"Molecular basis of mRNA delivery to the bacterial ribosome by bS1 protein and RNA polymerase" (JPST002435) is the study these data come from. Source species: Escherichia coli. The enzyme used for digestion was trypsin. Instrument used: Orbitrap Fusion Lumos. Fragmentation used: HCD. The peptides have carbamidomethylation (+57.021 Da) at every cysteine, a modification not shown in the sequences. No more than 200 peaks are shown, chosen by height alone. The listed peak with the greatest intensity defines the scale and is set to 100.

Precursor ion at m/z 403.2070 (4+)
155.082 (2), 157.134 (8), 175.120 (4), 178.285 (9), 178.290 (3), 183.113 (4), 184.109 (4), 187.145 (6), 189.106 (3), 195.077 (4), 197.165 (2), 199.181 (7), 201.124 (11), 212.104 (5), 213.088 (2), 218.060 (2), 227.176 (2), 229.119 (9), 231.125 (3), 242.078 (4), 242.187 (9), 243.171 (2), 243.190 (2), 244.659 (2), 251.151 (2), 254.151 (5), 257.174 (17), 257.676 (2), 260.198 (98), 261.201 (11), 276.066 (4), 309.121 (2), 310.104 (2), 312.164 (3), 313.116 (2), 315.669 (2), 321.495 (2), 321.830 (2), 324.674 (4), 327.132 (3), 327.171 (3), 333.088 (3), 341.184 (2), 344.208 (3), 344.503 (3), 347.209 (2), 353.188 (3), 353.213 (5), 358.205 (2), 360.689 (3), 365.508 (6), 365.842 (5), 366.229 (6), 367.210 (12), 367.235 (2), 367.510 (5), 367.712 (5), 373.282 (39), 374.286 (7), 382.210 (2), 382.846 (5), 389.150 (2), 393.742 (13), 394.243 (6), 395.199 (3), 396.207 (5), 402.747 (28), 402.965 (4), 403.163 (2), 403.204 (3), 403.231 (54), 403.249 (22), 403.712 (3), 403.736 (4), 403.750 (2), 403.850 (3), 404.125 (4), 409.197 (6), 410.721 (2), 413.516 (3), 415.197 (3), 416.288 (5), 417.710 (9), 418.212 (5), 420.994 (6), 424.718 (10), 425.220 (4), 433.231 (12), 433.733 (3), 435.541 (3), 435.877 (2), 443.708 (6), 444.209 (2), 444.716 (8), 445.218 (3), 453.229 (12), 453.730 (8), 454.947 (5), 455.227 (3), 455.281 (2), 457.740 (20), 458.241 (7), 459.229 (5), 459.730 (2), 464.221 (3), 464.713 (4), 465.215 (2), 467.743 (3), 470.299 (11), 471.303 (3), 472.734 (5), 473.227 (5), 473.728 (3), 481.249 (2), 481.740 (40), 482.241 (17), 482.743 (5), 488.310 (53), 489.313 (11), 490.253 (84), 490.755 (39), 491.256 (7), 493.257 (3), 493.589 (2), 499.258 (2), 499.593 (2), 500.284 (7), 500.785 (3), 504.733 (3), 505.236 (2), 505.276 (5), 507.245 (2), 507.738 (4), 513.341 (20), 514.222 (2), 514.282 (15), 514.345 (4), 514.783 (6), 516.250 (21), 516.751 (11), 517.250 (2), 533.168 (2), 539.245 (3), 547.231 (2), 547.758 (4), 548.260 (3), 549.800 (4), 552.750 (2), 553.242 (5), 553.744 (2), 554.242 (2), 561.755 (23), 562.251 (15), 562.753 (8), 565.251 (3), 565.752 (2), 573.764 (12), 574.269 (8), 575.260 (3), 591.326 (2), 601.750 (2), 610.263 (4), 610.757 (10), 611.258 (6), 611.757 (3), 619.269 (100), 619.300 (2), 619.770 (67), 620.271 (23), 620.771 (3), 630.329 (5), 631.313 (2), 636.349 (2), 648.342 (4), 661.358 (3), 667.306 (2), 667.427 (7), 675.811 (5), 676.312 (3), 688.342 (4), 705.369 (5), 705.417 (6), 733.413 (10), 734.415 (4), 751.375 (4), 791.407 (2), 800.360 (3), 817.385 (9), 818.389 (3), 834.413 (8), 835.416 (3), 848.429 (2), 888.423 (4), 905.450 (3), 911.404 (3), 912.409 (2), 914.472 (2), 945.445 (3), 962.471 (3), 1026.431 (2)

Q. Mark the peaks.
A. 260.198 = y2+, 373.282 = y3+, 187.145 = y3++, 488.310 = y4+, 244.659 = y4++, 648.342 = y5+, 324.674 = y5++, 499.258 = y13+++, 212.104 = b2+, 327.132 = b3+, 455.227 = b4+, 705.369 = b6+, 353.188 = b6++, 834.413 = b7+, 417.710 = b7++, 905.450 = b8+, 453.229 = b8++, 962.471 = b9+, 481.740 = b9++, 321.495 = b9+++, 561.755 = b10++, 619.269 = b11++, 675.811 = b12++, 242.187 = y2-H2O+, 243.171 = y2-NH3+, 470.299 = y4-H2O+, 630.329 = y5-H2O+, 631.313 = y5-NH3+, 315.669 = y5-H2O++, 195.077 = b2-NH3+, 309.121 = b3-H2O+, 310.104 = b3-NH3+, 575.260 = b5-NH3+, 688.342 = b6-NH3+, 817.385 = b7-NH3+, 409.197 = b7-NH3++, 888.423 = b8-NH3+, 444.716 = b8-NH3++, 945.445 = b9-NH3+, 472.734 = b9-H2O++, 473.227 = b9-NH3++, 552.750 = b10-H2O++, 553.242 = b10-NH3++, 610.263 = b11-H2O++, 610.757 = b11-NH3++, 184.109 = a2+, 403.204 = precursor++++, 199.181 = internal-LL-CO, 201.124 = internal-DL-CO, 213.088 = internal-PD, 218.060 = internal-GC, 227.176 = internal-LL, 229.119 = internal-DL, 251.151 = internal-HL, 276.066 = internal-CD, 333.088 = internal-GCD, 341.184 = internal-PDK, 389.150 = internal-CDL, 404.125 = internal-AGCD, 591.326 = internal-PDKHL, 243.190 = y2-H2O+ isotope, 261.201 = y2+ isotope, 321.830 = b9+++ isotope, 374.286 = y3+ isotope, 418.212 = b7++ isotope, 445.218 = b8-NH3++ isotope, 453.730 = b8++ isotope, 471.303 = y4-H2O+ isotope, 473.728 = b9-NH3++ isotope, 482.241 = b9++ isotope, 482.743 = b9++ 2nd isotope, 489.313 = y4+ isotope, 499.593 = y13+++ isotope, 553.744 = b10-NH3++ isotope, 554.242 = b10-NH3++ 2nd isotope, 611.258 = b11-NH3++ isotope, 611.757 = b11-NH3++ 2nd isotope, 619.770 = b11++ isotope, 620.271 = b11++ 2nd isotope, 620.771 = b11++ 3rd isotope, 676.312 = b12++ isotope, 818.389 = b7-NH3+ isotope, 835.416 = b7+ isotope

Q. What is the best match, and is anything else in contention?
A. NPDKHLEAGCDLLK
Estimated confidence: 0.99

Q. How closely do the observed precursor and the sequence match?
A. The error is +3.7 ppm relative to the theoretical m/z of 403.2055.

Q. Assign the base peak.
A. For m/z 619.269, the assignment is b11++: the first 11 residues (NPDKHLEAGCD), charge 2+.

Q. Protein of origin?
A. Beta sliding clamp (dnaN, P0A990), residues 251 to 264.